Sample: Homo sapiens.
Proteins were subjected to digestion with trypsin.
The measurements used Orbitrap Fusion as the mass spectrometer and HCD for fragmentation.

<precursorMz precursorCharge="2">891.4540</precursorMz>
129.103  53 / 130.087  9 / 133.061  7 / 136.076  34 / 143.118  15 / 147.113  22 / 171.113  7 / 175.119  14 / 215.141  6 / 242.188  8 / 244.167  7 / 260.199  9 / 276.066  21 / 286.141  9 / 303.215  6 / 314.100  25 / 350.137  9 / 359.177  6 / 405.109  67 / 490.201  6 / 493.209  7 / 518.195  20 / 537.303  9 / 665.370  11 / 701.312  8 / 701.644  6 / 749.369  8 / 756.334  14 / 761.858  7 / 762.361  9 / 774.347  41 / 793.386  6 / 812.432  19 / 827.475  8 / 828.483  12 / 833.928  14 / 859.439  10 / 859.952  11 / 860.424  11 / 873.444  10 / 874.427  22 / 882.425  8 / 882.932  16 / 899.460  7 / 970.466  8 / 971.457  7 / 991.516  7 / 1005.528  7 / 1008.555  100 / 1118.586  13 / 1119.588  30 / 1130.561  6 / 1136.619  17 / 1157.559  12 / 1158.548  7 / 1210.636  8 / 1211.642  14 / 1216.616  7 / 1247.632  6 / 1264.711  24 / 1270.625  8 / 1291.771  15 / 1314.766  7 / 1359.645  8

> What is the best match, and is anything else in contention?
DC(+57.02)EIKQPVFGANYIK 0.99

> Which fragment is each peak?
129.103 = y_1-18; 130.087 = y_1-17; 136.076 = immonium Y; 147.113 = y_1; 242.188 = y_2-18; 260.199 = y_2; 276.066 = b_2; 405.109 = b_3; 490.201 = a_4; 518.195 = b_4; 537.303 = y_4; 665.370 = y_6; 756.334 = b_6-18; 761.858 = b_13^2+; 762.361 = b_13^2+ iso1; 774.347 = b_6; 812.432 = y_7; 833.928 = y_14^2+; 882.932 = prec-17^2+; 970.466 = b_8; 991.516 = y_9-17; 1008.555 = y_9; 1119.588 = y_10-17; 1136.619 = y_10; 1264.711 = y_11; 1359.645 = b_12

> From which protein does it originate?
WW domain-binding protein 2 (WBP2, Q969T9), residues 79 to 93.

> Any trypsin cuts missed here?
Cleavage did not occur after K5; the total is 1.

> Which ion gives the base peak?
m/z 1008.555 is identified as y_9, representing the last 9 residues (PVFGANYIK), charge 1+.